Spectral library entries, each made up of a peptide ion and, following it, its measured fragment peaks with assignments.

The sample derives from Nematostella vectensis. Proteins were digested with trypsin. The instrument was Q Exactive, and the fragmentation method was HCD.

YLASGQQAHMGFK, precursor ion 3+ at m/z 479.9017
BEGIN PEAKS
101.0713;10 [imm(Q)]
102.0553;5
104.0530;3 [imm(M)]
110.0714;14 [imm(H)]
119.0495;5
120.0810;19 [imm(F)]
129.0658;7
129.1024;34 [y1-H2O]
130.0863;10 [y1-NH3]
131.0816;5 [AS-CO internal]
136.0757;100 [imm(Y)]
141.0656;3 [AS-H2O internal]
147.1127;17 [y1]
156.0764;4
157.1332;4 [LA-CO internal]
158.0916;4 [GQ-CO internal]
159.0762;8 [AS internal]
169.1333;6
175.1190;15
185.1283;3 [LA internal]
185.1651;3
186.0872;7 [GQ internal]
197.1276;4
201.1231;4
215.1387;13
217.1364;6
233.1231;4
240.0983;6
243.1336;15
249.1597;56 [a2]
253.1656;3
258.1443;3
260.1968;3
272.1720;6
277.1547;11 [b2]
294.1815;5 [y2]
351.2028;9 [y3]
464.7255;3
465.2213;6 [y4-NH3]
466.2381;3
471.2971;3
482.2434;10 [y4]
502.2415;11 [y9 2+]
517.2729;5
537.2449;4 [y10-NH3 2+]
545.7587;15 [y10 2+]
546.2534;5
563.3000;5
572.2726;3 [y11-H2O 2+]
581.2772;16 [y11 2+]
589.3216;5
618.3198;11
619.3021;10 [y5]
654.3168;5
690.3274;12
691.3461;4
702.4040;5
716.3207;6
717.3895;16
801.3737;5
818.3961;10 [y7]
846.4337;5
847.3568;7
1003.4816;4 [y9]
END PEAKS
Conf.: 99%

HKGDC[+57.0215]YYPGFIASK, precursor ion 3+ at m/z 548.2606
BEGIN PEAKS
119.0494;8
120.0811;19 [imm(F)]
129.1024;47 [y1-H2O]
130.0649;5
130.0867;9 [y1-NH3]
133.0433;8 [imm(C(cam))]
136.0757;100 [imm(Y)]
147.1129;13 [y1]
155.0814;11 [PG internal]
159.0916;9
173.1286;12
175.1192;12
183.1125;5
200.1393;5
201.1232;8 [y4-NH3 2+]
234.1456;11 [y2]
266.1611;6 [b2]
302.1497;20 [PGF internal]
305.1815;13 [y3]
309.6534;8
320.1895;6
321.6553;9
335.6499;6
344.6463;6
346.1802;4
358.6440;12
360.2076;34 [y7 2+]
367.1578;47
373.1874;5
381.1547;11 [b6 2+]
384.2343;5
387.2367;9
395.2000;5
403.1841;9
415.2365;9 [PGFI internal]
418.2658;5 [y4]
426.1793;22
438.2099;8 [b4]
440.1759;13
448.6901;48
458.2764;4
486.2722;12 [PGFIA internal]
526.7528;4
532.2623;14
539.2511;4
539.7498;5
542.2799;7
565.3344;5 [y5]
573.3029;4 [PGFIAS internal]
598.2397;5 [b5]
622.3538;19 [y6]
657.2956;13
661.3038;12
670.3049;5
701.3912;5 [y7-H2O]
716.2791;5
719.4087;87 [y7]
759.4359;6
761.3008;29 [b6]
853.4330;8
882.4751;5 [y8]
894.4347;5
924.3647;8 [b7]
975.4595;5
END PEAKS
Conf.: 99%

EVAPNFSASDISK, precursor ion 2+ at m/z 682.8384
BEGIN PEAKS
101.0712;11
102.0553;12 [a1]
110.0716;47
120.0811;10 [imm(F)]
129.1023;23 [y1-H2O]
130.0866;15 [y1-NH3]
136.0756;10
147.1129;25 [y1]
157.1337;52
169.0971;9 [AP internal]
169.1332;14
173.1284;22
175.1196;11
183.1130;18
184.1085;9 [PN-CO internal]
185.1285;57
201.0875;15
201.1233;82 [a2]
211.1077;18 [b2-H2O]
212.1027;62 [PN internal]
217.1370;18
221.1039;11
229.1181;53 [b2]
229.1544;9
234.1440;19 [y2]
245.1320;10
246.1281;8
249.0982;19
254.1511;10
262.1506;22
267.1088;19
272.1243;10
276.0637;9
282.1442;13 [b3-H2O]
306.1189;8
314.1720;10
347.2276;10 [y3]
359.1711;18 [PNF internal]
391.2068;9
414.2730;13
524.7545;18 [y10-NH3 2+]
528.2057;11
533.2640;100 [y10 2+]
538.2822;15
549.2873;13 [y5]
568.7829;18 [y11 2+]
572.7796;9
620.3242;20 [y6]
673.3322;9
707.3552;44 [y7]
719.3005;11
814.3836;9
820.3823;17
854.4248;35 [y8]
933.4581;8
934.4646;12
968.4662;29 [y9]
988.4615;13
1065.5204;57 [y10]
1075.5487;9
1097.5597;10
1119.5347;13 [y11-NH3]
1136.5515;12 [y11]
1144.5582;27
END PEAKS
Conf.: 99%